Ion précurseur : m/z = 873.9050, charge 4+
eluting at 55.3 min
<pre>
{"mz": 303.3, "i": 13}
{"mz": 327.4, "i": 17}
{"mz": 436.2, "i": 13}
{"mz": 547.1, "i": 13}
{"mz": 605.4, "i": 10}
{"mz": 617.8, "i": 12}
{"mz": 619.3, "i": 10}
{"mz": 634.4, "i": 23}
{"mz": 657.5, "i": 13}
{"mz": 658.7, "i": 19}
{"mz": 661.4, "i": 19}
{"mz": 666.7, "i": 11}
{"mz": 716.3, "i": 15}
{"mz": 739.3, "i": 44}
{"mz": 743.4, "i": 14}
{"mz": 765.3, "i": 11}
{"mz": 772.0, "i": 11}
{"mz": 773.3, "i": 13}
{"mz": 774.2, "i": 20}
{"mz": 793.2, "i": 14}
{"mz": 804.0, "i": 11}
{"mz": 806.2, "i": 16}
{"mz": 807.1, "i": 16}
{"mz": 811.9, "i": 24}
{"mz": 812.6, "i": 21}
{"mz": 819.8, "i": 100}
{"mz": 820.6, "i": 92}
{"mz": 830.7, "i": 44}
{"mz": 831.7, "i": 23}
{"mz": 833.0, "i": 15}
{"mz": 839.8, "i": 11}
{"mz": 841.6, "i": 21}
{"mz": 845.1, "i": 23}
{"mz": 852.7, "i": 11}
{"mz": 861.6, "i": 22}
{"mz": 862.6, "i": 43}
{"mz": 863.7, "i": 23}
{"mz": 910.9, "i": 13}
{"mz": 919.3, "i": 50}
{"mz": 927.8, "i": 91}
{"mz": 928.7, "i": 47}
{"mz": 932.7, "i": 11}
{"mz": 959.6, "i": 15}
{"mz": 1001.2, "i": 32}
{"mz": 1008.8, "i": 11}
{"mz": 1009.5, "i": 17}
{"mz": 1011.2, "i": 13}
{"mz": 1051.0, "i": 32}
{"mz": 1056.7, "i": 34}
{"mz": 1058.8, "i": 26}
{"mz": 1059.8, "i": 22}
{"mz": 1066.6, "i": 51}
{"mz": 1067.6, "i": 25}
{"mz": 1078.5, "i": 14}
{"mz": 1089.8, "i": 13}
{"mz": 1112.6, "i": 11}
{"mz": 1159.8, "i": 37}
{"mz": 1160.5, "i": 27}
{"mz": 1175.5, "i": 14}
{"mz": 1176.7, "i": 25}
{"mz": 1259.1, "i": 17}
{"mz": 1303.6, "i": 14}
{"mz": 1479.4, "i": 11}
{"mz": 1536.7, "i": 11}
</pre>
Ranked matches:
* LNVFKNDQDTWDYTNPNLSGQGDPGSNPN[Deamidated]KR: 0.65
* LNVFKNDQDTWDYTNPNLSGQGDPGSN[Deamidated]PNKR: 0.20
Too few site-determining ions to place the modification firmly.
Source protein: Heterogeneous nuclear ribonucleoprotein L (HNRNPL, P14866)
Species: Homo sapiens
Peak annotations, taking the likeliest candidate:
<pre>
{"mz": 303.3, "i": 13} <y_2>
{"mz": 327.4, "i": 17} <b_3>
{"mz": 436.2, "i": 13} <?>
{"mz": 547.1, "i": 13} <y_16+++>
{"mz": 605.4, "i": 10} <?>
{"mz": 617.8, "i": 12} <?>
{"mz": 619.3, "i": 10} <?>
{"mz": 634.4, "i": 23} <?>
{"mz": 657.5, "i": 13} <?>
{"mz": 658.7, "i": 19} <?>
{"mz": 661.4, "i": 19} <?>
{"mz": 666.7, "i": 11} <?>
{"mz": 716.3, "i": 15} <y_6 or b_6>
{"mz": 739.3, "i": 44} <b_12++>
{"mz": 743.4, "i": 14} <?>
{"mz": 765.3, "i": 11} <?>
{"mz": 772.0, "i": 11} <?>
{"mz": 773.3, "i": 13} <y_7>
{"mz": 774.2, "i": 20} <?>
{"mz": 793.2, "i": 14} <?>
{"mz": 804.0, "i": 11} <?>
{"mz": 806.2, "i": 16} <?>
{"mz": 807.1, "i": 16} <?>
{"mz": 811.9, "i": 24} <?>
{"mz": 812.6, "i": 21} <?>
{"mz": 819.8, "i": 100} <y_16++>
{"mz": 820.6, "i": 92} <?>
{"mz": 830.7, "i": 44} <?>
{"mz": 831.7, "i": 23} <?>
{"mz": 833.0, "i": 15} <?>
{"mz": 839.8, "i": 11} <?>
{"mz": 841.6, "i": 21} <?>
{"mz": 845.1, "i": 23} <?>
{"mz": 852.7, "i": 11} <?>
{"mz": 861.6, "i": 22} <?>
{"mz": 862.6, "i": 43} <?>
{"mz": 863.7, "i": 23} <?>
{"mz": 910.9, "i": 13} <?>
{"mz": 919.3, "i": 50} <?>
{"mz": 927.8, "i": 91} <b_15++ or y_18++>
{"mz": 928.7, "i": 47} <?>
{"mz": 932.7, "i": 11} <?>
{"mz": 959.6, "i": 15} <b_8>
{"mz": 1001.2, "i": 32} <?>
{"mz": 1008.8, "i": 11} <?>
{"mz": 1009.5, "i": 17} <y_19++>
{"mz": 1011.2, "i": 13} <?>
{"mz": 1051.0, "i": 32} <?>
{"mz": 1056.7, "i": 34} <?>
{"mz": 1058.8, "i": 26} <?>
{"mz": 1059.8, "i": 22} <?>
{"mz": 1066.6, "i": 51} <y_20++>
{"mz": 1067.6, "i": 25} <?>
{"mz": 1078.5, "i": 14} <?>
{"mz": 1089.8, "i": 13} <?>
{"mz": 1112.6, "i": 11} <?>
{"mz": 1159.8, "i": 37} <y_21++>
{"mz": 1160.5, "i": 27} <?>
{"mz": 1175.5, "i": 14} <b_10>
{"mz": 1176.7, "i": 25} <?>
{"mz": 1259.1, "i": 17} <?>
{"mz": 1303.6, "i": 14} <?>
{"mz": 1479.4, "i": 11} <?>
{"mz": 1536.7, "i": 11} <?>
</pre>

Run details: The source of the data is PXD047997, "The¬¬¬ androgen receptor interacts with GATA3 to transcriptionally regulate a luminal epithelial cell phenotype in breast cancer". Sample organism: Homo sapiens. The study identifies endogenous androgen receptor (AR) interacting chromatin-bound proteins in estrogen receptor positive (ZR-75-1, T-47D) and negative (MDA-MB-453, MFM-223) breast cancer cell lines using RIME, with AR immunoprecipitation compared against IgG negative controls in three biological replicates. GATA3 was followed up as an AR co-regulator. Conditions of this sample: material: breast cancer cell line chromatin; extract: chromatin immunoprecipitation (RIME). The sample was digested using trypsin. Setup: LTQ Orbitrap Velos, CID. Fragment masses are of low resolution, good to about 0.5 m/z.